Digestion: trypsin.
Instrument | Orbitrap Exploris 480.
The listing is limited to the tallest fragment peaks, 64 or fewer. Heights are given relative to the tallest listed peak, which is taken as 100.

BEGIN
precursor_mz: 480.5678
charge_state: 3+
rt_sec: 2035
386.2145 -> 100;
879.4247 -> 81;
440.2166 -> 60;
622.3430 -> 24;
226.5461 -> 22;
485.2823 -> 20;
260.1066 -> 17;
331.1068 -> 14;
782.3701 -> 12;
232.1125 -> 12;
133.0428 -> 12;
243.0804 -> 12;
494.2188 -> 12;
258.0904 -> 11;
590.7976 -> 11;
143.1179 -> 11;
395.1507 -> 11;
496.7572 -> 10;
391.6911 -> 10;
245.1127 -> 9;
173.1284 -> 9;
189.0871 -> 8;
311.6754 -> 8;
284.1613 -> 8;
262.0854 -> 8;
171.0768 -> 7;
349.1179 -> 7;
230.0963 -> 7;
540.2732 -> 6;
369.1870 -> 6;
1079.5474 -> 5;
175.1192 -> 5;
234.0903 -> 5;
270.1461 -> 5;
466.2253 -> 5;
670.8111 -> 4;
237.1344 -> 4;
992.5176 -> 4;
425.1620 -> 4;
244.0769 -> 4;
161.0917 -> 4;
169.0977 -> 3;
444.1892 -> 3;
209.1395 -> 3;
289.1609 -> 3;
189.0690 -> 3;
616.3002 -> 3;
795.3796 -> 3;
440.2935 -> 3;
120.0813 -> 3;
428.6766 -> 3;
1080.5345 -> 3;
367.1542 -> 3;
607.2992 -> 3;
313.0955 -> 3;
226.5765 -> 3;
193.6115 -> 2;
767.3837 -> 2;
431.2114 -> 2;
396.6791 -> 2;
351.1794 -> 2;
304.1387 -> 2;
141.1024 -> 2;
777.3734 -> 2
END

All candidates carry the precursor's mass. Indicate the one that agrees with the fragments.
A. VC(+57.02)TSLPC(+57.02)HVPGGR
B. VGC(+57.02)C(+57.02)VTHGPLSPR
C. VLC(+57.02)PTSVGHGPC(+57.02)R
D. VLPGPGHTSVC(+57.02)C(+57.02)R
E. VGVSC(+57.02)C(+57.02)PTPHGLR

Answer: A

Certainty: 99%
Peak identities: y4 (386.2145), y8 (879.4247), y8++ (440.2166), y6 (622.3430), y5 (485.2823), b2 (260.1066), internal-C(+57.02)TS-H2O (331.1068), y7 (782.3701), a2 (232.1125), immonium C(cam) (133.0428), internal-PC(+57.02)HV (494.2188), internal-PC(+57.02) (258.0904), y11++ (590.7976), internal-PC(+57.02)H (395.1507), y9++ (496.7572), y7++ (391.6911), internal-TS (189.0871), y6++ (311.6754), internal-C(+57.02)T (262.0854), internal-TS-H2O (171.0768), internal-C(+57.02)TS (349.1179), internal-PC(+57.02)-CO (230.0963), y10++ (540.2732), y4-NH3 (369.1870), y10 (1079.5474), y1 (175.1192), internal-C(+57.02)T-CO (234.0903), y12++ (670.8111), internal-HV (237.1344), y9 (992.5176), internal-C(+57.02)T-H2O (244.0769), internal-TS-CO (161.0917), internal-HV-CO (209.1395), y3 (289.1609), y4++ (193.6115)